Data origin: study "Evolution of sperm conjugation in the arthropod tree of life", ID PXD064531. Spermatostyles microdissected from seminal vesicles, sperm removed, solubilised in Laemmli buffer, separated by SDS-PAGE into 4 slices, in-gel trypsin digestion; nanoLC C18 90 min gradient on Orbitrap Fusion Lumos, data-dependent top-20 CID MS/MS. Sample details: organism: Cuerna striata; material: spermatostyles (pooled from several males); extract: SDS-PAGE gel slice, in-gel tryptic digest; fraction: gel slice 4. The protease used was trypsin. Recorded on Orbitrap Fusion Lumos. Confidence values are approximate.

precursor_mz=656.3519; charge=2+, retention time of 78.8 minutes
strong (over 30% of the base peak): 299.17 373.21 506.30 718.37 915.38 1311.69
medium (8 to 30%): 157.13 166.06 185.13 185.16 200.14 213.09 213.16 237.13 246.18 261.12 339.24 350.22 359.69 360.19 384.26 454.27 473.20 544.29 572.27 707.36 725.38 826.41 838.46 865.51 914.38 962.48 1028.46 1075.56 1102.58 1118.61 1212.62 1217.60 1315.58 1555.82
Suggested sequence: VHLFDVDIPEK (very high)
Calculated monoisotopic mass: 1310.6871 Da
Mass error: +1.7 ppm
Bonds covered: 5 of 10
Residues whose order the peaks leave open: F4-D7, P9-K11
Marked peaks:
- 237.13: b2
- 350.22: b3
- 373.21: y3
- 826.41: b7
- 962.48: y8
- 1075.56: y9
- 1212.62: y10
- 1311.69: prec
Another precursor seems to contribute: IANLPLKDPSSIPDPYVK [z=3] - b2 185.13, y2 246.18, b3 299.17, y4 506.30, y6 718.37, b8 865.51, y10 1102.58, y11 1217.60, y14 1555.82